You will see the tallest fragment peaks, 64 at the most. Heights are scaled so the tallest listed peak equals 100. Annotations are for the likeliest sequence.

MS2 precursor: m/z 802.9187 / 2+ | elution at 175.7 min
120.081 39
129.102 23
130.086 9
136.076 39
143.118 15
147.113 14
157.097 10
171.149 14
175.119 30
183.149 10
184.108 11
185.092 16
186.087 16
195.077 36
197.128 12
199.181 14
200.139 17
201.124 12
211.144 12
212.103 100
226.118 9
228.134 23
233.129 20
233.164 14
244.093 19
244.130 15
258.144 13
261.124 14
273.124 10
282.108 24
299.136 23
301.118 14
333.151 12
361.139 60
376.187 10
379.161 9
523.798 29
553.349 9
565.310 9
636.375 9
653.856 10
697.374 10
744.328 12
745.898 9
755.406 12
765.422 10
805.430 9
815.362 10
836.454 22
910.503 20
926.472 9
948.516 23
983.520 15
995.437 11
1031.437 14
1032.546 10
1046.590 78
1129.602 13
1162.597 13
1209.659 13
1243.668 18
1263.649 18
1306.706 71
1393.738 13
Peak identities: 147.113 -> y1, 636.375 -> y5, 765.422 -> y6, 836.454 -> y7, 1046.590 -> y9, 523.798 -> y9++, 1209.659 -> y10, 1306.706 -> y11, 653.856 -> y11++, 1393.738 -> y12, 697.374 -> y12++, 745.898 -> y13++, 212.103 -> b2, 299.136 -> b3, 129.102 -> y1-H2O, 130.086 -> y1-NH3, 258.144 -> y2-NH3, 195.077 -> b2-NH3, 282.108 -> b3-NH3, 379.161 -> b4-NH3, 184.108 -> a2, 157.097 -> internal PS-CO, 183.149 -> internal PI-CO, 185.092 -> internal PS, 211.144 -> internal PI, 233.129 -> internal PY-CO, 261.124 -> internal PY, 120.081 -> imm(F), 136.076 -> imm(Y)
Putative IDs:
1. NPSPYPIAETFLQK, probability 99%
Chemical formula: C75H113N17O22
Calculated monoisotopic mass: 1603.8246 Da
Error: -1.1 ppm
Specificity: one end was not made by the enzyme

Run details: Experimental condition: organism: Synechococcus; treatment: cyanophage infection. Protease: trypsin. Instrument: Q Exactive, HCD.